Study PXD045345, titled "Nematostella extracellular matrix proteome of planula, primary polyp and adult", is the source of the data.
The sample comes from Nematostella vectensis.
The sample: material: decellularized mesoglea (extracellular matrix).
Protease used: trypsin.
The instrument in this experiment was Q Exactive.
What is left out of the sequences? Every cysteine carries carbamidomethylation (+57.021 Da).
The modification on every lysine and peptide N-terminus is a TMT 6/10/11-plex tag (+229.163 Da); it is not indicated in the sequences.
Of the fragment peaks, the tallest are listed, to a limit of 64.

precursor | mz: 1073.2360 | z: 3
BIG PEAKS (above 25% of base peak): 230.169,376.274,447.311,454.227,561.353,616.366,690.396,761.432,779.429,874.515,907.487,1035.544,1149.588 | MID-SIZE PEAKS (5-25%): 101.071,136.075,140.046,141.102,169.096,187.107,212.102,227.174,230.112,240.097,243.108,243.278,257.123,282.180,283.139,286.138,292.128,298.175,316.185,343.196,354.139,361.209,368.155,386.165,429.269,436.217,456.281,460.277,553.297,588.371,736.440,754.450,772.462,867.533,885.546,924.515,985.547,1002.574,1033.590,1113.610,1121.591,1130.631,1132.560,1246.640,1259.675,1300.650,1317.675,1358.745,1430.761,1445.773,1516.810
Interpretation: MVGVYQQNPALGDVASVEQQLAENAK [99%]
Modified residues: only the fixed ones | Chemical formula: C134[13C]8H231N35[15N]2O45S | Mass error: +0.2 ppm | Protein's organism: Nematostella vectensis | Order not fixed by the main ion series: G3-V4, G12-V14
Peak identities:
- y(1), 376.274
- y(2), 447.311
- y(3), 561.353
- y(4), 690.396
- y(5), 761.432
- y(6), 874.515
- y(7), 1002.574
- y(8), 1130.631
- y(9), 1259.675
- y(10), 1358.745
- y(11), 1445.773
- y(12), 1516.810
- b(1), 361.209
- b(2), 460.277
- b(4), 616.366
- b(5), 779.429
- b(6), 907.487
- b(7), 1035.544
- b(8), 1149.588
- b(9), 1246.640
- b(10), 1317.675
- b(11), 1430.761
- y(7)-NH3, 985.547
- y(8)-NH3, 1113.610
- b(8)-NH3, 1132.560
- b(10)-NH3, 1300.650
- a(4), 588.371
- a(8), 1121.591
- internal PA-CO, 141.102
- internal PA, 169.096
- internal SV, 187.107
- internal NP, 212.102
- internal QN, 243.108
- internal QQ, 257.123
- internal PAL, 282.180
- internal NPA, 283.139
- internal LGD, 286.138
- internal YQ, 292.128
- internal EQQ-H2O, 368.155
- internal EQQ, 386.165
- internal PALGD, 454.227
- internal PALGDV, 553.297
- immonium Q, 101.071
- immonium Y, 136.075
- cleaved tag, 230.169